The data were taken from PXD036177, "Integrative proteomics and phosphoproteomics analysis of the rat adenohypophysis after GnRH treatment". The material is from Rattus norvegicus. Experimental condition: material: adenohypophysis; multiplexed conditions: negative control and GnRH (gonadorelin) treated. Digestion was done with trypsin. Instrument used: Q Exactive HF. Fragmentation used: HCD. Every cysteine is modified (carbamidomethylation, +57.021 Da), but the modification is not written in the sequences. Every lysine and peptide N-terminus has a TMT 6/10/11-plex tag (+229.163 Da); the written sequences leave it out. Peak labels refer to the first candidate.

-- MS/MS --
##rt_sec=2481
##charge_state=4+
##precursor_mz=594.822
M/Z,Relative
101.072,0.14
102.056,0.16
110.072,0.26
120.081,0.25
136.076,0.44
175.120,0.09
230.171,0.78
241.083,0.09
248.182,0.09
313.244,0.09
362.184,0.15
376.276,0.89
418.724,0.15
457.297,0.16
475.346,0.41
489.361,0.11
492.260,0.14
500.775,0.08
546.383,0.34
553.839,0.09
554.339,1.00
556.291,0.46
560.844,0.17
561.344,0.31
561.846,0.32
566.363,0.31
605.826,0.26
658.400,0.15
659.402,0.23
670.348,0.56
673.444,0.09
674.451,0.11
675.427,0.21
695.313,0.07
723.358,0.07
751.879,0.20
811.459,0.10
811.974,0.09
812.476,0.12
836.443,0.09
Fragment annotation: y1+ (376.276), y2+ (475.346), y3+ (546.383), y4+ (675.427), b5+ (723.358), b5++ (362.184), b6+ (836.443), b6++ (418.724), b7++ (492.260), b8++ (556.291), b9++ (605.826), b10++ (670.348), b11++ (751.879), y4-NH3+ (658.400), immonium Q (101.072), immonium E (102.056), immonium H (110.072), immonium F (120.081), immonium Y (136.076), cleaved tag (230.171)
Sequence: SPDGHLFQVEYAQEAVK
Conf.: 0.99
Modifications: only the fixed ones
Chemical formula: C102[13C]8H168N24[15N]2O32
Calculated monoisotopic mass: 2375.2527 Da
Precursor neutral mass: 2375.259 Da
Termini: one end was not made by the enzyme
Order taken from the database: S1-H5, A12-Q13